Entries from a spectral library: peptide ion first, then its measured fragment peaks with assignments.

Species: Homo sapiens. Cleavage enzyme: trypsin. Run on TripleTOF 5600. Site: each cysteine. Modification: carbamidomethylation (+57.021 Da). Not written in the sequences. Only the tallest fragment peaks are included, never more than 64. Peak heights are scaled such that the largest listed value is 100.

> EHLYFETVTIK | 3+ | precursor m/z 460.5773
84.044 14 E-18 immonium
86.095 17 L/I immonium
102.051 14
120.078 61 F immonium
130.086 8 y1-17
136.074 43 Y immonium
147.108 14
187.134 11
187.144 16 int TI-28
201.120 14
215.139 9 int TI
249.089 11
249.101 24 b2-18
260.197 17 y2
262.143 8
267.105 59 b2
284.157 13
294.149 13
299.139 43
302.171 16 int TVT
361.227 12
361.247 46 y3
362.177 27 b3-18
362.190 17
373.188 9
375.227 9
379.212 9
380.191 100 b3
395.194 13
442.193 8
442.217 19
448.573 12
451.231 11
454.576 9 precursor-18^3
492.289 16
497.252 12
502.234 9
515.256 11
525.246 26 b4-18
543.261 58 b4
561.349 51 y5
561.373 44
590.319 11
593.326 36
593.337 31
593.350 64
662.343 11
672.325 9 b5-18
672.389 21 y6-18
672.415 9
690.296 10
690.328 36 b5
690.353 14
690.388 13
690.407 21 y6
690.427 14
696.359 13
738.388 17
756.406 21
756.435 9
819.346 13
819.480 10
920.414 9 b7
Confidence: 0.99

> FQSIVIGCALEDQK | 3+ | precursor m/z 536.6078
86.092 31
120.076 13
133.037 6
165.098 7
198.080 8
201.118 14
218.056 10
227.063 5
240.132 9
243.129 7
257.161 7 y2-18
258.141 26 y2-17
259.106 5 b2-17
275.165 22
276.131 32 b2
282.179 10
289.095 8
300.188 12
311.166 8
345.154 28 b3-18
363.148 5
363.167 15 b3
375.199 5
390.186 13
390.203 16 y3
402.175 6
407.732 6
430.245 10
432.203 7 y7^2
444.233 7
458.243 25 b4-18
460.214 5
466.213 5
476.244 11 b4
476.268 7
484.212 5
501.232 20 y4-18
519.238 32 y4
519.255 24
547.329 9 a5
557.281 5
557.312 23 b5-18
558.298 7 b5-17
575.300 14
575.325 39 b5
632.325 71 y5
632.351 15
670.406 6
686.344 5 y6-17
688.390 5 b6
688.419 8
703.366 100 y6
745.445 6
814.457 9
846.385 7
863.364 5
863.407 37 y7
920.383 9
920.414 42 y8
920.449 27
920.470 14
976.498 8 b9
1033.503 7 y9
1033.557 6
Confidence: 0.99

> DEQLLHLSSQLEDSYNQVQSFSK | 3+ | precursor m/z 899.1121
84.038 27
86.090 42
101.064 27
102.054 20 E immonium
136.072 27
215.128 22
217.079 42 a2
223.147 21
234.131 24
234.143 27 y2
243.099 27
243.131 33
245.078 34 b2
251.150 24
338.170 28
364.226 25
373.134 51 b3
381.213 33 y3
383.207 24
458.217 21
468.248 100 y4
486.217 53 b4
543.265 25
553.271 24
567.292 21 b10-18^2
579.293 24
580.278 35
596.305 20 y5
596.325 52
648.313 24
666.375 25
689.287 24
695.348 24
695.397 52
708.365 43 a6
736.349 24 b6
736.385 48
742.350 26
806.423 28
823.439 42 y7
849.471 51
902.417 25
920.461 22 y8-17
936.473 42 b8
937.476 95 y8
937.519 39
1005.539 30
1023.537 57
1101.562 27
1133.612 59
1151.546 32 b10
1151.618 91
1170.561 23 y10-17
1187.568 20 y10
1208.598 20
1264.650 21 b11
1265.675 25
1302.595 36 y11
1302.651 69
1393.747 21
1414.647 30
1431.644 39 y12
1431.699 30
Confidence: 0.99

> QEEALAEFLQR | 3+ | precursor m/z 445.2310
86.094 23 L/I immonium
86.101 16
102.054 17 E immonium
120.079 37 F immonium
173.097 7
175.116 19 y1
201.079 16
201.091 10
213.093 7
231.114 9
233.165 10
240.096 9 b2-18
241.081 14 b2-17
242.145 9
269.124 9
282.165 17 y4^2
286.144 12
286.180 7
303.178 71 y2
309.139 7
313.196 7
330.125 12
342.165 7
370.133 19
387.156 16 b3
416.258 100 y3
423.159 7
425.211 9
440.179 21 b4-18
441.164 26 b4-17
443.228 9
458.165 17
458.187 31 b4
458.207 9
496.264 9
529.227 10
546.291 12
553.261 38 b5-18
563.319 59
563.338 82 y4
564.305 14
571.244 10
571.275 40 b5
571.300 10
572.290 9
576.309 16
625.296 9
642.293 14
642.333 24
674.362 29 y5-18
674.390 14
692.364 30 y5
692.382 30
731.421 4
746.403 7
753.353 7 b7-18
754.339 9 b7-17
763.417 17 y6
771.323 14
771.371 17
771.408 7
901.410 6 b8-17
902.501 4
918.419 4 b8
Confidence: 0.99